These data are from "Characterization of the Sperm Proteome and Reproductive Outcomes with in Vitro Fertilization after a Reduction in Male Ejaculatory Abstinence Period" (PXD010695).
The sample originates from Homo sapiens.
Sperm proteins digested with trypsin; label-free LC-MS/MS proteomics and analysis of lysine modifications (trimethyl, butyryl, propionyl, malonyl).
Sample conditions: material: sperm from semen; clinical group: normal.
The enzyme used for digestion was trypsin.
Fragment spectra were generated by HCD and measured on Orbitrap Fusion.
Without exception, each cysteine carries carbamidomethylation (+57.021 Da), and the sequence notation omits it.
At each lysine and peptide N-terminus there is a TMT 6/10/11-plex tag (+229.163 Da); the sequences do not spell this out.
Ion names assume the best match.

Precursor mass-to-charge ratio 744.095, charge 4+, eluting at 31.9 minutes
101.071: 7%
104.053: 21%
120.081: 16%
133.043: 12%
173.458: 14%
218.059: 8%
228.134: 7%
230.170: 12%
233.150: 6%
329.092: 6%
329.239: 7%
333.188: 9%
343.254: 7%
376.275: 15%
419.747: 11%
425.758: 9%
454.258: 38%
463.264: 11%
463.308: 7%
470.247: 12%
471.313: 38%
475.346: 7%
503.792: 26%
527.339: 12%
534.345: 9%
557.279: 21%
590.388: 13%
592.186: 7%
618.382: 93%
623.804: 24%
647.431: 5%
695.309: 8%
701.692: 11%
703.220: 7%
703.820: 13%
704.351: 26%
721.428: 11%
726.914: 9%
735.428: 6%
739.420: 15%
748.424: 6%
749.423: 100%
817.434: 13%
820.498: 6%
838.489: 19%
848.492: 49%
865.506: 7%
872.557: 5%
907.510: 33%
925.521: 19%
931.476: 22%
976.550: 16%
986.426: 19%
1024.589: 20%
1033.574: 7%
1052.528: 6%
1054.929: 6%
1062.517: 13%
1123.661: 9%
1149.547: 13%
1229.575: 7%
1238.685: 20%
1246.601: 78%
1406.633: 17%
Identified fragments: 333.188 (y3) | 470.247 (y4) | 557.279 (y5) | 704.351 (y6) | 817.434 (y7) | 931.476 (y8) | 1062.517 (y9) | 1149.547 (y10) | 1246.601 (y11) | 623.804 (y11^2) | 1406.633 (y12) | 703.820 (y12^2) | 343.254 (b1) | 471.313 (b2) | 618.382 (b3) | 749.423 (b4) | 848.492 (b5) | 976.550 (b6) | 1033.574 (b7) | 1229.575 (y11-NH3) | 695.309 (y12-NH3^2) | 1054.929 (y18-NH3^2) | 590.388 (a3) | 721.428 (a4) | 820.498 (a5) | 218.059 (int. GC) | 228.134 (int. VQ) | 101.071 (imm Q) | 104.053 (imm M) | 120.081 (imm F) | 133.043 (imm C(cam)) | 230.170 (whole tag)
Ranked matches: {"LQFMVQGCENMCPSMNLFSHGTR": "99%"}
Calculated monoisotopic mass: 2972.3427 Da | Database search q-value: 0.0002 | Protein match: Acrosomal protein SP-10 (ACRV1, P26436)